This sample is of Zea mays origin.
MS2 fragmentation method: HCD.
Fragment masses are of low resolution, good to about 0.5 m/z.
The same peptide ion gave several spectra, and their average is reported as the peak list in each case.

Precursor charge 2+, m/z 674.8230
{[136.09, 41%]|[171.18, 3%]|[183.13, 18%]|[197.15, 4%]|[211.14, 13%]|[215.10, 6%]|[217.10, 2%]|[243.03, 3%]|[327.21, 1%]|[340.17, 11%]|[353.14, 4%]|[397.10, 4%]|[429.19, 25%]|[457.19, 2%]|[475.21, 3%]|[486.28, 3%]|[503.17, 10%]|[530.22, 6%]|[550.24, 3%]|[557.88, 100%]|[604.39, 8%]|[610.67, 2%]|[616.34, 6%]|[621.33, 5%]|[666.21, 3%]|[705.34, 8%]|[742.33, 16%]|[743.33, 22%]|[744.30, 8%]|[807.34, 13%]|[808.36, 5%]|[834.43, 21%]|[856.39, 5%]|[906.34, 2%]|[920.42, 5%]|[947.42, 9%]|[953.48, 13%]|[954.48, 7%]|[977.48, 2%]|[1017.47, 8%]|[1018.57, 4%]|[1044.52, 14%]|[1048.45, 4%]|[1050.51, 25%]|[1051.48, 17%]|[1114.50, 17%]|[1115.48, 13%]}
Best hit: SM[+15.9949]PPIWAEVM[+15.9949]R
Confidence: 99%
PTMs: oxidation on M2 and oxidation on M10
Elemental formula: C59H93N15O17S2
Cleavages seen: 6 of 10
Protein: Sucrose-phosphate synthase (SPS, P31927)
Protein's organism: Zea mays
Order not fixed by the main ion series: S1-M2, E8-R11
Fragment annotation: 217.10 b2-H2O | 429.19 b4 | 550.24 y4 | 557.88 y9++ | 604.39 y5-NH3 | 621.33 y5 | 807.34 y6 | 808.36 y6 13C | 920.42 y7 | 1017.47 y8 | 1018.57 y8 13C | 1114.50 y9 | 1115.48 y9 13C